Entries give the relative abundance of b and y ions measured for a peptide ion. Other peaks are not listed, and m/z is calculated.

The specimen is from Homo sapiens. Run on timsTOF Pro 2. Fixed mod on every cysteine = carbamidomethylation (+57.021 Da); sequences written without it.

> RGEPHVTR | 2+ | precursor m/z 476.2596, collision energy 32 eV
276.167 85 y2
343.172 69 b3
375.235 32 y3
440.225 30 b4
512.294 76 y4
577.284 54 b5
609.347 100 y5
676.353 21 b6
738.389 60 y6
777.400 94 b7
795.411 51 y7

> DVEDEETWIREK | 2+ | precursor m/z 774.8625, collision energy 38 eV
459.172 100 b4
588.215 66 b5
731.420 25 y5
832.468 52 y6
961.510 49 y7
1090.553 56 y8
1334.622 30 y10

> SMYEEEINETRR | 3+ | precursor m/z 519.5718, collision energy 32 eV
394.722 58 y6²⁺
432.268 61 y3
459.244 73 y7²⁺
523.765 72 y8²⁺
588.286 89 y9²⁺
669.818 79 y10²⁺
675.353 52 y5
735.338 100 y11²⁺
788.437 58 y6

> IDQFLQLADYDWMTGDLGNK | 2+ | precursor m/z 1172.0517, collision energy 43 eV
318.177 100 y3
357.177 78 b3
431.261 67 y4
504.245 61 b4
546.288 62 y5
603.310 62 y6
617.329 80 b5
704.357 87 y7
745.388 82 b6
835.398 45 y8
858.472 32 b7
929.509 78 b8
1044.536 62 b9
1207.599 26 b10
1299.567 46 y11
1414.594 45 y12
1508.706 76 b12

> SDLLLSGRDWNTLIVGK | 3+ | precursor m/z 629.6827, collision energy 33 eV
303.203 30 y3
316.150 45 b3
429.234 58 b4
629.849 75 y11²⁺
673.365 100 y12²⁺
729.907 62 y13²⁺
744.461 53 y7
786.449 98 y14²⁺
842.991 80 y15²⁺
1143.579 9 b10

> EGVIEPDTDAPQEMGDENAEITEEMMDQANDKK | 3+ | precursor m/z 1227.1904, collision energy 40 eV
286.140 45 b3
399.224 33 b4
528.266 100 b5
575.315 42 y5
625.319 29 b6
703.373 44 y6
740.346 18 b7
841.374 20 y14²⁺
841.394 36 b8
933.914 61 y16²⁺
956.421 31 b9
1027.458 41 b10
1084.460 63 y19²⁺
1149.980 40 y20²⁺
1209.524 30 y10
1327.057 14 y23²⁺
1362.575 12 y24²⁺
1470.613 55 y26²⁺
1576.652 87 y28²⁺
1641.174 44 y29²⁺
1684.701 48 b16

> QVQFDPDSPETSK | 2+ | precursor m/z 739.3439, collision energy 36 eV
356.193 93 b3
503.261 79 b4
561.288 100 y5
618.288 44 b5
648.320 43 y6
860.400 26 y8
975.427 26 y9
1122.495 23 y10

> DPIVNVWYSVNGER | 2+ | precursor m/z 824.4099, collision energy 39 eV
213.087 99 b2
326.171 100 b3
361.183 68 y3
425.239 69 b4
539.282 19 b5
638.351 56 b6
824.390 73 y7
824.430 56 b7
987.493 16 b8
1109.537 46 y9

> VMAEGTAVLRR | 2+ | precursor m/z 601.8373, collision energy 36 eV
231.116 38 b2
543.373 100 y4
614.410 13 y5
715.457 66 y6
772.479 59 y7
901.521 83 y8
972.559 89 y9
1103.599 100 y10